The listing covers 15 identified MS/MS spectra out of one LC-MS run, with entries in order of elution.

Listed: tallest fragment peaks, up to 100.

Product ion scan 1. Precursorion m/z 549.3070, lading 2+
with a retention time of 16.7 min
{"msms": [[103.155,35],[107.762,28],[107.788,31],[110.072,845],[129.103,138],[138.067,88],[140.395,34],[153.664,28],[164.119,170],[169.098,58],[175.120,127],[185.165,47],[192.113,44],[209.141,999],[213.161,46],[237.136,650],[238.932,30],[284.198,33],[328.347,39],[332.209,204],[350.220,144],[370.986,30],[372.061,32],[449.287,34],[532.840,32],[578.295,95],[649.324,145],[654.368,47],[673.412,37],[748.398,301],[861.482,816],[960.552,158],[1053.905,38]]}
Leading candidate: HVIVATGSSAR
Confidence in the match: very high, 99%
Close rivals: none in contention
Calculated mass: 1096.5989 Da
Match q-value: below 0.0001
Annotated peaks: 175.120 [y1], 578.295 [y6], 649.324 [y7], 748.398 [y8], 861.482 [y9], 960.552 [y10], 237.136 [b2], 350.220 [b3], 449.287 [b4], 332.209 [b3-18], 209.141 [a2], 185.165 [int VI-28], 213.161 [int VI], 284.198 [int IVA], 110.072 [imm H]

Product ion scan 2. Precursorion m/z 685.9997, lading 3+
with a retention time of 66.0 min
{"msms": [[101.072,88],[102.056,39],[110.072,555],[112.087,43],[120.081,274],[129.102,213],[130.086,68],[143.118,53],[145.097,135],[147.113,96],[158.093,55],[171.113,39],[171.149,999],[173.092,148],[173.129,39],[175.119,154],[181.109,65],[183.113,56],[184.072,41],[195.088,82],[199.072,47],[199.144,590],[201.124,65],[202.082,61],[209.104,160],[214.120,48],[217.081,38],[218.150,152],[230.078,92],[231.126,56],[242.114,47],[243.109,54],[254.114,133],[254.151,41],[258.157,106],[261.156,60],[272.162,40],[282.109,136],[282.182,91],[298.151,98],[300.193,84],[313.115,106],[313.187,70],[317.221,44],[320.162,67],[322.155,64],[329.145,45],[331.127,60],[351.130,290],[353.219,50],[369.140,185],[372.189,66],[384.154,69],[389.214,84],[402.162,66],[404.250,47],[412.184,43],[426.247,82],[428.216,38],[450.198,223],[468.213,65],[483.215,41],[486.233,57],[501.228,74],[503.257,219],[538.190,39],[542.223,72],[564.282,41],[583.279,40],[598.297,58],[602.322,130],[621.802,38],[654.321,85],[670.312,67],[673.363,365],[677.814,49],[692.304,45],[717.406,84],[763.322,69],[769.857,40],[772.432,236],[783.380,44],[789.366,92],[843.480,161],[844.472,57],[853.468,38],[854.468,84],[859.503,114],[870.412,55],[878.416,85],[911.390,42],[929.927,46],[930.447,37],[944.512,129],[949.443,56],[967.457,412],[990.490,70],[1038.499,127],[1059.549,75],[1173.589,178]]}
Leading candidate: VVTAFSGNNQAPSGQGDKHAA
Confidence in the match: very high, 99%
Close rivals: none in contention
Calculated mass: 2054.9770 Da
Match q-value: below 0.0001
Annotated peaks: 298.151 [y3], 426.247 [y4], 598.297 [y6], 783.380 [y8], 870.412 [y9], 967.457 [y10], 1038.499 [y11], 769.857 [y16^2], 199.144 [b2], 300.193 [b3], 949.443 [y10-18], 282.182 [b3-18], 353.219 [b4-18], 171.149 [a2], 242.114 [int PSG], 243.109 [int GQG], 254.151 [int VTA-18], 272.162 [int VTA], 320.162 [int TAF], 542.223 [int PSGQGD], 101.072 [imm Q], 110.072 [imm H], 120.081 [imm F]
Probable second peptide in the scan: VVNDTAVAVNQGGK (2+, m/z 686.36): 147.113 [y1], 261.156 [y3], 313.187 [b3], 389.214 [y4], 428.216 [b4], 503.257 [y5], 673.363 [y7], 772.432 [y8], 944.512 [y10], 1059.549 [y11], 1173.589 [y12]

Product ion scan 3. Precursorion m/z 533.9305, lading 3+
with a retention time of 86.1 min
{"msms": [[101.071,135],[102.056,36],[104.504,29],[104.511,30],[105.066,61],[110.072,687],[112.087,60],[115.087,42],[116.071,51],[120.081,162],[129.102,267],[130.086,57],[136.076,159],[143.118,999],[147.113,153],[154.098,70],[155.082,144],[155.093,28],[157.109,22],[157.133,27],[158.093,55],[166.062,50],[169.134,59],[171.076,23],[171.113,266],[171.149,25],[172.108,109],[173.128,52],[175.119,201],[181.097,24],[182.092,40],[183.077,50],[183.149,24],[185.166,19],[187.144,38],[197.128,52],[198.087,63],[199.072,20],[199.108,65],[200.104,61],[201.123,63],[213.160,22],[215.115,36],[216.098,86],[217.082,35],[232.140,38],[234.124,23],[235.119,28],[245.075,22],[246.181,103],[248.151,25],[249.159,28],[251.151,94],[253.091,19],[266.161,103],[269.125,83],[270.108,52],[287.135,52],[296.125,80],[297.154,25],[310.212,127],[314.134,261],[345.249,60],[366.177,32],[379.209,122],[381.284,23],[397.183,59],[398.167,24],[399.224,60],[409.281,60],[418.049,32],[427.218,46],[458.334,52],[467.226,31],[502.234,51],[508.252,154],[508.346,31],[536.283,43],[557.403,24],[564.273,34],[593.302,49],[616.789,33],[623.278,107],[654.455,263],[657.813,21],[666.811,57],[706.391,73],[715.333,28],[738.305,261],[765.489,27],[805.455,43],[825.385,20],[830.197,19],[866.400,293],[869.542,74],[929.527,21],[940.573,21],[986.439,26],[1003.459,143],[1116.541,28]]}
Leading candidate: GIPTDIHKDDEFGR
Confidence in the match: very high, 99%
Close rivals: none in contention
Calculated mass: 1598.7689 Da
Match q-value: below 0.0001
Annotated peaks: 175.119 [y1], 232.140 [y2], 379.209 [y3], 508.252 [y4], 623.278 [y5], 738.305 [y6], 866.400 [y7], 1003.459 [y8], 502.234 [y8^2], 1116.541 [y9], 666.811 [y11^2], 715.333 [y12^2], 171.113 [b2], 157.109 [y1-18], 158.093 [y1-17], 215.115 [y2-17], 986.439 [y8-17], 657.813 [y11-18^2], 143.118 [a2], 181.097 [int PT-18], 199.072 [int TD-18], 199.108 [int PT], 217.082 [int TD], 245.075 [int DE], 251.151 [int IH], 266.161 [int HK], 296.125 [int PTD-18], 314.134 [int PTD], 366.177 [int DIH], 427.218 [int IPTD], 467.226 [int TDIH], 564.273 [int PTDIH], 102.056 [imm E], 110.072 [imm H], 112.087 [imm R-17], 120.081 [imm F]
Probable second peptide in the scan: QASQPVLVVK (2+, m/z 534.82): 147.113 [y1], 200.104 [b2], 246.181 [y2], 287.135 [b3], 345.249 [y3], 458.334 [y4], 557.403 [y5], 654.455 [y6], 869.542 [y8]

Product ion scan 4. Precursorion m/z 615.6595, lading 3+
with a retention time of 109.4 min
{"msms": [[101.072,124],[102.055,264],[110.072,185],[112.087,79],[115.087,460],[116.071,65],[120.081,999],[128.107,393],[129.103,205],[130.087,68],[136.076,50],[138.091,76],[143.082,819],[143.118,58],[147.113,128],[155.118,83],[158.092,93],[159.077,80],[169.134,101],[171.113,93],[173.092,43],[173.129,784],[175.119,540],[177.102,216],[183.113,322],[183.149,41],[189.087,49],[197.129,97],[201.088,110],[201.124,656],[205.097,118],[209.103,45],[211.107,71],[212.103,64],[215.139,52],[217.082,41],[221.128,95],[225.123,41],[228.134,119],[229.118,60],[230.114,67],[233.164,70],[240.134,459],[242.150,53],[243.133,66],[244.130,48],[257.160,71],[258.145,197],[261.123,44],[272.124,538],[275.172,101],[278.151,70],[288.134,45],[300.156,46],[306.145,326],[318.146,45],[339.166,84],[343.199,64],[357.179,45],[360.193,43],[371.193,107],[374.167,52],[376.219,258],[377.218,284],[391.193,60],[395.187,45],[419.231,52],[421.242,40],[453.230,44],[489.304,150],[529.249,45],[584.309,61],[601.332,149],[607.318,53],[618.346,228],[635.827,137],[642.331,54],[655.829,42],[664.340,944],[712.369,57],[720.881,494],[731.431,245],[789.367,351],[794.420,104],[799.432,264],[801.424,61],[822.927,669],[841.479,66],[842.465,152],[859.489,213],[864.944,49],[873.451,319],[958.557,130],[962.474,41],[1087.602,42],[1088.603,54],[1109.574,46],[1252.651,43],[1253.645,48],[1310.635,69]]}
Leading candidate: VTGFLGGSGNRPTPISER
Confidence in the match: very high, 99%
Close rivals: none in contention
Calculated mass: 1843.9541 Da
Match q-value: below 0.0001
Annotated peaks: 175.119 [y1], 391.193 [y3], 601.332 [y5], 799.432 [y7], 607.318 [y11^2], 635.827 [y12^2], 664.340 [y13^2], 720.881 [y14^2], 794.420 [y15^2], 822.927 [y16^2], 873.451 [y17^2], 201.124 [b2], 258.145 [b3], 158.092 [y1-17], 374.167 [y3-17], 244.130 [y4-17^2], 584.309 [y5-17], 1109.574 [y10-17], 1252.651 [y12-18], 1310.635 [y13-17], 655.829 [y13-17^2], 712.369 [y14-17^2], 864.944 [y17-17^2], 183.113 [b2-18], 240.134 [b3-18], 173.129 [a2], 143.118 [int LG-28], 159.077 [int TG], 171.113 [int LG], 177.102 [int GF-28], 189.087 [int SE-28], 205.097 [int GF], 217.082 [int SE], 228.134 [int LGG], 288.134 [int TGF-18], 306.145 [int TGF], 419.231 [int TGFL], 102.055 [imm E], 112.087 [imm R-17], 120.081 [imm F], 1253.645 [y12-18 13C]

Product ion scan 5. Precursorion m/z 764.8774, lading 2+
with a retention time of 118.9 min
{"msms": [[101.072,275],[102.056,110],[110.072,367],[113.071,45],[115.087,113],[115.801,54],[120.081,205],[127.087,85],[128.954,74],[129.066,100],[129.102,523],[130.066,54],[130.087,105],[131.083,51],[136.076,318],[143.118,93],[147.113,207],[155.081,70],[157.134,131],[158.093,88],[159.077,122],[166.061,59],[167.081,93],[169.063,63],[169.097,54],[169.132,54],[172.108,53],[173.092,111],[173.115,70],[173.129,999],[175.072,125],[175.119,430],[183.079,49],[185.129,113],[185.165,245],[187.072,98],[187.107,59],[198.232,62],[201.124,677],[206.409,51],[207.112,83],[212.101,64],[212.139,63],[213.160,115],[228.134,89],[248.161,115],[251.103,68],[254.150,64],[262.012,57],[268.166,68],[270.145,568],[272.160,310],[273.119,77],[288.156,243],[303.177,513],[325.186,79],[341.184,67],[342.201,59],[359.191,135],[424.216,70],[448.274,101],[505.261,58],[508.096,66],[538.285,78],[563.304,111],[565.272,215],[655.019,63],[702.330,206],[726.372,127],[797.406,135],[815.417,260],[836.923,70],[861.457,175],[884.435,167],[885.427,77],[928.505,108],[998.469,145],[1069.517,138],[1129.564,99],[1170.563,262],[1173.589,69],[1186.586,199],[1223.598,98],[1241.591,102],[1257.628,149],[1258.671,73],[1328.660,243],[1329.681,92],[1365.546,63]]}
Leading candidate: SSLATANSAYDSLTK
Confidence in the match: very high, 99%
Close rivals: none in contention
Calculated mass: 1527.7417 Da
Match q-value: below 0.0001
Annotated peaks: 147.113 [y1], 248.161 [y2], 448.274 [y4], 563.304 [y5], 726.372 [y6], 797.406 [y7], 884.435 [y8], 998.469 [y9], 1069.517 [y10], 1170.563 [y11], 1241.591 [y12], 175.072 [b2], 288.156 [b3], 359.191 [b4], 129.102 [y1-18], 130.087 [y1-17], 1223.598 [y12-18], 270.145 [b3-18], 341.184 [b4-18], 254.150 [int SLA-18], 272.160 [int SLA], 273.119 [int ANS], 136.076 [imm Y]

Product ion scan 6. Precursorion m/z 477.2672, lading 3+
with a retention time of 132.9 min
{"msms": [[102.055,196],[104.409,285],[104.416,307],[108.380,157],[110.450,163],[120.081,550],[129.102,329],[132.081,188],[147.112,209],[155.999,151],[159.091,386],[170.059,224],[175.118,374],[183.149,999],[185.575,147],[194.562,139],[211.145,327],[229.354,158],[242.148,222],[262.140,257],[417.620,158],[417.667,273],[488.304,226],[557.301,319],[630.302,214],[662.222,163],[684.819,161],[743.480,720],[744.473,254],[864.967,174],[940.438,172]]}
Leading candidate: KSDGEIAIQLIDK
Confidence in the match: high, 90%
Close rivals: none in contention
Calculated mass: 1428.7824 Da
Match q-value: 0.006
Annotated peaks: 147.112 [y1], 262.140 [y2], 488.304 [y4], 630.302 [b6], 129.102 [y1-18], 102.055 [imm E]

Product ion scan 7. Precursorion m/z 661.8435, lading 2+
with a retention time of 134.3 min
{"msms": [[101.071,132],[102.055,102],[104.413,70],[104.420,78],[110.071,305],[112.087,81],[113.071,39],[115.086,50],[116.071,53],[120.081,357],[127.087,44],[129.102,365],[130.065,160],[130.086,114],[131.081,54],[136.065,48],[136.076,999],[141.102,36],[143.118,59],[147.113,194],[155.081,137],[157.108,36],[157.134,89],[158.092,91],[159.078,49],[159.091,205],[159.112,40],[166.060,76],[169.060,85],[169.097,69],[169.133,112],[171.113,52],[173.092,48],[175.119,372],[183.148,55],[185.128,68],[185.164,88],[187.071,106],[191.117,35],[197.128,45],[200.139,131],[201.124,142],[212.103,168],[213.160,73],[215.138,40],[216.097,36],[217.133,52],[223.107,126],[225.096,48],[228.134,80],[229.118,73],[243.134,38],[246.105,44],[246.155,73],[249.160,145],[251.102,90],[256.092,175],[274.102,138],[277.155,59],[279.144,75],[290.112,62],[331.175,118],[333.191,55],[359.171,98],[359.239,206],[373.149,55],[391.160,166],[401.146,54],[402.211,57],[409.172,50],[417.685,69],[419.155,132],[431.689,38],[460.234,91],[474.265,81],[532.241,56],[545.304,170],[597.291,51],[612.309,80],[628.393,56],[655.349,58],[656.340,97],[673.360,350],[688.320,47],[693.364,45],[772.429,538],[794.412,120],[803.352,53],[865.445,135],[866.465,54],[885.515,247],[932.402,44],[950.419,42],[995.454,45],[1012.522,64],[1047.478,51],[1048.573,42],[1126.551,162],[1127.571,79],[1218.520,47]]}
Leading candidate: VPGGFATTAQAFR
Confidence in the match: high, 90%
Close rivals: none in contention
Calculated mass: 1321.6779 Da
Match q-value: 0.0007
Annotated peaks: 175.119 [y1], 693.364 [y6], 794.412 [y7], 865.445 [y8], 1012.522 [y9], 1126.551 [y11], 612.309 [y12^2], 197.128 [b2], 157.108 [y1-18], 158.092 [y1-17], 169.133 [a2], 101.071 [imm Q], 112.087 [imm R-17], 120.081 [imm F]
Probable second peptide in the scan: EGSYLVQADLAR (2+, m/z 661.34): 187.071 [b2], 246.155 [y2], 274.102 [b3], 359.239 [y3], 474.265 [y4], 545.304 [y5], 673.360 [y6], 772.429 [y7], 885.515 [y8], 1048.573 [y9]

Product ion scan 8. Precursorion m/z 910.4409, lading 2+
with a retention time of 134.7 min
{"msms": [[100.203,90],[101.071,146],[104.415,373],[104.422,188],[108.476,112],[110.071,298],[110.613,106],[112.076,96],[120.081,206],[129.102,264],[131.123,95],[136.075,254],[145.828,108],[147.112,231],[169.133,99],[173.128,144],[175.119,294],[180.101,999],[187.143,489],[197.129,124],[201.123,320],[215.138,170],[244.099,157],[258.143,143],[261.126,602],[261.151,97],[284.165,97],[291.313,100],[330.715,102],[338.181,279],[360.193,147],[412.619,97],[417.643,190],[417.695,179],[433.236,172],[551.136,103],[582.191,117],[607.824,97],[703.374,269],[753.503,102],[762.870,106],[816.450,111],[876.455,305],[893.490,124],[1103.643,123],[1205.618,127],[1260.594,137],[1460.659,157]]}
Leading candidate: LM[Oxidation]VEAEDEALAQASAQK
Confidence in the match: high, 90%
Close rivals: none in contention
Calculated mass: 1818.8669 Da
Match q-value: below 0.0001
Annotated peaks: 147.112 [y1], 433.236 [y4], 703.374 [y7], 816.450 [y8], 1260.594 [y12], 1460.659 [y14], 261.126 [b2], 360.193 [b3], 129.102 [y1-18], 258.143 [y2-17], 197.129 [b2-64], 101.071 [imm Q]

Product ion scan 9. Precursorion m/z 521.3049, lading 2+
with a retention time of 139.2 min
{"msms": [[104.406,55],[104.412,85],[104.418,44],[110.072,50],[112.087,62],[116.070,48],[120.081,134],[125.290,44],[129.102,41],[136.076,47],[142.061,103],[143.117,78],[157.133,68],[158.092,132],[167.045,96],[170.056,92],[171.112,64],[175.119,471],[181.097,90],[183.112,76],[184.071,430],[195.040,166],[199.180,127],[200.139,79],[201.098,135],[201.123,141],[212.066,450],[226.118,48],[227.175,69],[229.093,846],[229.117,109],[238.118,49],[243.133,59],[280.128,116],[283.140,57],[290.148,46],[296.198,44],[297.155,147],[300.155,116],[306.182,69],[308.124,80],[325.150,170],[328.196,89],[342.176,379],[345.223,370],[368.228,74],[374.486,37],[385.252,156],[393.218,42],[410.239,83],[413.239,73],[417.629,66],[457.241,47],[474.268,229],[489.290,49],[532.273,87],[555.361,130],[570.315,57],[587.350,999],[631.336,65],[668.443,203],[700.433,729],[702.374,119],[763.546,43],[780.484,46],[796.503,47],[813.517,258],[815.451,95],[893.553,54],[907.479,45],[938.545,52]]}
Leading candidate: NNLILEGIR
Confidence in the match: very high, 99%
Close rivals: none in contention
Calculated mass: 1040.5978 Da
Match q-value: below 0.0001
Annotated peaks: 175.119 [y1], 345.223 [y3], 474.268 [y4], 587.350 [y5], 700.433 [y6], 813.517 [y7], 229.093 [b2], 342.176 [b3], 158.092 [y1-17], 328.196 [y3-17], 457.241 [y4-17], 212.066 [b2-17], 325.150 [b3-17], 201.098 [a2], 143.117 [int GI-28], 171.112 [int GI], 199.180 [int LI-28], 227.175 [int LI], 243.133 [int LE], 300.155 [int LEG], 413.239 [int ILEG], 112.087 [imm R-17]

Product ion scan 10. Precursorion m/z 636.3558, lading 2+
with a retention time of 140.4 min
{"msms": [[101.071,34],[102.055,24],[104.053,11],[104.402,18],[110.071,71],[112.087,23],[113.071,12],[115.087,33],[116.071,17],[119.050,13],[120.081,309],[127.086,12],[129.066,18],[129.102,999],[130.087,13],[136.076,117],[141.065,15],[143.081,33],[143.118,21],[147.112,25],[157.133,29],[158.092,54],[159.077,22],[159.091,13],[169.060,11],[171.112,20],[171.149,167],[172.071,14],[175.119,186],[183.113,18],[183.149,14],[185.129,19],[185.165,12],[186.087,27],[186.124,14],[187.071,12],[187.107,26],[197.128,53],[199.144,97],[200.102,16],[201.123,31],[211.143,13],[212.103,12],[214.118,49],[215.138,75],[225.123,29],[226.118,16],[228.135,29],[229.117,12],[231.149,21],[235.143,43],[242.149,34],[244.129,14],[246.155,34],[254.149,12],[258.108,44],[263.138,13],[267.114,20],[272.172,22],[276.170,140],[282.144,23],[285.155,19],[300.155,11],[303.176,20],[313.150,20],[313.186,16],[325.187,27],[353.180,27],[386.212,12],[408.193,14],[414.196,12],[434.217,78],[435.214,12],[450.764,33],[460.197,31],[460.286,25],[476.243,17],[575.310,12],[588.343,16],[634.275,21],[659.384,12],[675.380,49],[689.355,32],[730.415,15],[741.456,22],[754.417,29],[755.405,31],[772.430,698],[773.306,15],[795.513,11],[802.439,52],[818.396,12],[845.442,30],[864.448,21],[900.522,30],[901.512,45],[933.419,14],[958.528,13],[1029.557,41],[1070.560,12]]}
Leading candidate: EIGAVLNVTEAR
Confidence in the match: high, 90%
Close rivals: none in contention
Calculated mass: 1270.6881 Da
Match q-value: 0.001
Annotated peaks: 175.119 [y1], 246.155 [y2], 476.243 [y4], 575.310 [y5], 689.355 [y6], 802.439 [y7], 901.512 [y8], 1029.557 [y10], 300.155 [b3], 158.092 [y1-17], 225.123 [b2-18], 282.144 [b3-18], 353.180 [b4-18], 102.055 [a1], 215.138 [a2], 112.087 [imm R-17]

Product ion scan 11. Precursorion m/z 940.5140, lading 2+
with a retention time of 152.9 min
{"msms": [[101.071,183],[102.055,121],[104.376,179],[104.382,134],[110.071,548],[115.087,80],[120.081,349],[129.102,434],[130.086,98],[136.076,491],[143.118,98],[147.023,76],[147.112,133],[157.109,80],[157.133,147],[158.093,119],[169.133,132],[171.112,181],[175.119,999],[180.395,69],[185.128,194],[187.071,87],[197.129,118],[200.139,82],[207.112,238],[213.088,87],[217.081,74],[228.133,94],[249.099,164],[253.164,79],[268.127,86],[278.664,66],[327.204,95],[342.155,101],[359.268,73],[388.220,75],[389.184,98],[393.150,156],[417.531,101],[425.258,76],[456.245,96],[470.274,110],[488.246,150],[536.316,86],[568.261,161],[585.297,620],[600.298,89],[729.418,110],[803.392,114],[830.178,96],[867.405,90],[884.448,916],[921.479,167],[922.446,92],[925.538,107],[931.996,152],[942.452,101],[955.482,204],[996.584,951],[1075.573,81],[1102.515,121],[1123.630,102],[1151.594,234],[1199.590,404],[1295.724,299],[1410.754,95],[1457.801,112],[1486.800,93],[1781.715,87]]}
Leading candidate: RLAEDLADAPVPTSAVVR
Confidence in the match: high, 90%
Close rivals: none in contention
Calculated mass: 1879.0163 Da
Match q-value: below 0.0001
Annotated peaks: 175.119 [y1], 729.418 [y7], 925.538 [y9], 996.584 [y10], 1295.724 [y13], 1410.754 [y14], 470.274 [b4], 585.297 [b5], 884.448 [b8], 955.482 [b9], 1151.594 [b11], 157.109 [y1-18], 158.093 [y1-17], 253.164 [b2-17], 867.405 [b8-17], 931.996 [precursor-17^2], 456.245 [int PTSAV], 102.055 [imm E]

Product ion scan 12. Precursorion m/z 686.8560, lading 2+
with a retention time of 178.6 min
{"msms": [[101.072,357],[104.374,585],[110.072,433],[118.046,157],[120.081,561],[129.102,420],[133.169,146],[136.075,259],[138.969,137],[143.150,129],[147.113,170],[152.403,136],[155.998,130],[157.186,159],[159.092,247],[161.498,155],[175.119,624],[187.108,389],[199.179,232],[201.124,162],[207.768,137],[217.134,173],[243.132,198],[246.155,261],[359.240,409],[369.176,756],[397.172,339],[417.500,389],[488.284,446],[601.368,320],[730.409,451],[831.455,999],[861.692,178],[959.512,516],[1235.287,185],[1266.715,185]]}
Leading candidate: QADVQTEIELAR
Confidence in the match: very high, 99%
Close rivals: none in contention
Calculated mass: 1371.6994 Da
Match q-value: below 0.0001
Annotated peaks: 175.119 [y1], 246.155 [y2], 359.240 [y3], 488.284 [y4], 601.368 [y5], 730.409 [y6], 831.455 [y7], 959.512 [y8], 397.172 [b4-17], 101.072 [a1], 243.132 [int EI]

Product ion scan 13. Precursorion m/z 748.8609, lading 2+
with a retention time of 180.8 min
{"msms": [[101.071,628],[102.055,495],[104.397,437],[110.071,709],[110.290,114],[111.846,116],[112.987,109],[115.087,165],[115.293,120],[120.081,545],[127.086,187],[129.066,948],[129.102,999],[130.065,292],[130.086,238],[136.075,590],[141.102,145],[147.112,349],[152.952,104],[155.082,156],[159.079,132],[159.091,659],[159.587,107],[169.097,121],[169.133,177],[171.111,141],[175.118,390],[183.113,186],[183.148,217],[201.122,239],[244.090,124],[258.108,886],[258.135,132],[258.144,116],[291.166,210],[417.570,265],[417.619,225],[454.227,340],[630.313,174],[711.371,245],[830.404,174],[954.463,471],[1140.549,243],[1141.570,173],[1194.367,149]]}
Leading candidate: GAEVWGWGTVYGSK
Confidence in the match: very high, 99%
Close rivals: none in contention
Calculated mass: 1495.7096 Da
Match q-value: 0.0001
Annotated peaks: 147.112 [y1], 291.166 [y3], 454.227 [y4], 711.371 [y7], 954.463 [y9], 1140.549 [y10], 129.066 [b2], 258.108 [b3], 129.102 [y1-18], 130.086 [y1-17], 101.071 [a2], 183.113 [int TV-18], 201.122 [int TV], 258.144 [int GTV], 102.055 [imm E], 136.075 [imm Y], 159.091 [imm W]

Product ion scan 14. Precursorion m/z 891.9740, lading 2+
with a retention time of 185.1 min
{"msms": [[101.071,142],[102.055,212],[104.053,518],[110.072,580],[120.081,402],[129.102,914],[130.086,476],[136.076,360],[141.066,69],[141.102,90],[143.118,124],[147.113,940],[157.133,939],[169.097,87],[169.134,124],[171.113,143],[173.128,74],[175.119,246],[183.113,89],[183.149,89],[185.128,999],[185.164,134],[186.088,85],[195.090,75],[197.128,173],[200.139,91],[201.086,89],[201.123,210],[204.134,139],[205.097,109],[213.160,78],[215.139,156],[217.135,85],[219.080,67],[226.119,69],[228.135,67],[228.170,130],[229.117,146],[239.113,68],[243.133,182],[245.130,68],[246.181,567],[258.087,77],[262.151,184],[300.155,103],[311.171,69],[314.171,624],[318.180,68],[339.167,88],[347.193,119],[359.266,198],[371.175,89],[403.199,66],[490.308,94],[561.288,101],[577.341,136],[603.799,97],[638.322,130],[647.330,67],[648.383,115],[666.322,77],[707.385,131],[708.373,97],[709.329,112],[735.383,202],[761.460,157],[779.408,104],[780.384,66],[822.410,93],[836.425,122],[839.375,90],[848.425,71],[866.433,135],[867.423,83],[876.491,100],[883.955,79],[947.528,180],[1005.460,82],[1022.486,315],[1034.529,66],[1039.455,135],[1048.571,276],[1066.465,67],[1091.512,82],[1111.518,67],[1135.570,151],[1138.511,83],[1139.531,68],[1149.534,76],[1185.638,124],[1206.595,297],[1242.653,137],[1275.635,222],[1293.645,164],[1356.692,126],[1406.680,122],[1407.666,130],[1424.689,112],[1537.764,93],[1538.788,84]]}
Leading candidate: AIELNGHTADIASMLVK
Confidence in the match: very high, 99%
Close rivals: none in contention
Calculated mass: 1781.9346 Da
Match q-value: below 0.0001
Annotated peaks: 147.113 [y1], 246.181 [y2], 359.266 [y3], 490.308 [y4], 577.341 [y5], 648.383 [y6], 761.460 [y7], 876.491 [y8], 947.528 [y9], 1048.571 [y10], 1185.638 [y11], 1242.653 [y12], 1356.692 [y13], 185.128 [b2], 314.171 [b3], 735.383 [b7], 836.425 [b8], 1022.486 [b10], 1135.570 [b11], 1206.595 [b12], 603.799 [b12^2], 1293.645 [b13], 647.330 [b13^2], 1424.689 [b14], 1537.764 [b15], 129.102 [y1-18], 130.086 [y1-17], 228.170 [y2-18], 1005.460 [b10-17], 1275.635 [b13-18], 638.322 [b13-18^2], 1406.680 [b14-18], 1407.666 [b14-17], 157.133 [a2], 707.385 [a7], 185.164 [int LV-28], 195.090 [int GH], 200.139 [int LN-28], 213.160 [int LV], 215.139 [int IE-28], 217.135 [int ML-28], 219.080 [int SM], 228.135 [int LN], 229.117 [int DI], 239.113 [int HT], 243.133 [int IE], 245.130 [int ML], 300.155 [int ADI], 403.199 [int IASM], 102.055 [imm E], 104.053 [imm M], 110.072 [imm H]
Probable second peptide in the scan: LSDALHAASPANGVEVVAEYDDVAEK (3+, m/z 890.77): 201.123 [b2], 347.193 [y3], 561.288 [y5], 708.373 [b7], 779.408 [b8], 839.375 [y7], 866.433 [b9], 1034.529 [b11], 1039.455 [y9]

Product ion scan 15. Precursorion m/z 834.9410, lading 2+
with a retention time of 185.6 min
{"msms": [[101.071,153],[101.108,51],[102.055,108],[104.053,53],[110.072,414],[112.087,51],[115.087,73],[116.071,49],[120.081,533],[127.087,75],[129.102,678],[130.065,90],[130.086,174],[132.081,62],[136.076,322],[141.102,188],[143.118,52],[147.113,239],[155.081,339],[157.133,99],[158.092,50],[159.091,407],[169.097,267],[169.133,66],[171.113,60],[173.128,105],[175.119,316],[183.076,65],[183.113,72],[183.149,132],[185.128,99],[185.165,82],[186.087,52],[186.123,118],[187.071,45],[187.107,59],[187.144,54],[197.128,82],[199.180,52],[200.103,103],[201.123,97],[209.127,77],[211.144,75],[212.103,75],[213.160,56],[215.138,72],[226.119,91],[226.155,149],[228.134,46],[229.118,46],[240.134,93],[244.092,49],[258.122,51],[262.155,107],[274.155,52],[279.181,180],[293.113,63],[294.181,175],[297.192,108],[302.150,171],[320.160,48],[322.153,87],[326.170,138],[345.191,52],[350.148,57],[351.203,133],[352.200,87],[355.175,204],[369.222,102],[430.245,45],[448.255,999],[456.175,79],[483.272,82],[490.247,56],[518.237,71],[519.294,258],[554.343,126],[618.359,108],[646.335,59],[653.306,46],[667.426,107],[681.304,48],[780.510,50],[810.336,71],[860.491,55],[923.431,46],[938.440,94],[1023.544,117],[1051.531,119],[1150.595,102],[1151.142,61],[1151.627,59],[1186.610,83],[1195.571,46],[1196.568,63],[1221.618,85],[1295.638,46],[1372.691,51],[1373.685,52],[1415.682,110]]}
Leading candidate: KPAWYYEIVAPGFK
Confidence in the match: very high, 99%
Close rivals: none in contention
Calculated mass: 1667.8712 Da
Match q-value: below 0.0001
Annotated peaks: 147.113 [y1], 294.181 [y2], 351.203 [y3], 448.255 [y4], 519.294 [y5], 618.359 [y6], 860.491 [y8], 1023.544 [y9], 1186.610 [y10], 1372.691 [y11], 226.155 [b2], 297.192 [b3], 483.272 [b4], 646.335 [b5], 938.440 [b7], 1051.531 [b8], 1150.595 [b9], 1221.618 [b10], 129.102 [y1-18], 130.086 [y1-17], 430.245 [y4-18], 209.127 [b2-17], 279.181 [b3-18], 101.108 [a1], 226.119 [int APG], 302.150 [int PGF], 355.175 [int PAW], 456.175 [int YYE], 518.237 [int PAWY], 681.304 [int PAWYY], 102.055 [imm E], 120.081 [imm F], 136.076 [imm Y], 159.091 [imm W], 1373.685 [y11 13C]
Probable second peptide in the scan: AQGENEVRPVDVPIDVILGKPPR (3+, m/z 833.46): 175.119 [y1], 200.103 [b2], 369.222 [y3], 554.343 [y5], 667.426 [y6], 780.510 [y7], 1195.571 [b11]

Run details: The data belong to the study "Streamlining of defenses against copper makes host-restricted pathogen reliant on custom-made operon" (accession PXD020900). Sample: Bordetella bronchiseptica. The study examines how Bordetella species cope with copper excess. Bacteria grown in Stainer-Scholte medium with or without 2 mM CuSO4 were analysed by shotgun proteomics of soluble and insoluble fractions to find copper-induced proteins. French press lysis; ultracentrifugation into soluble and insoluble fractions; short SDS-PAGE stacking, one gel slice per sample, in-gel trypsin digestion; nanoLC C18 500 mm, 170 min gradient; Q Exactive HCD top-15 DDA. The sample: material: cells; medium: Stainer-Scholte medium. Proteolysis: trypsin. Instrument for these spectra: Q Exactive.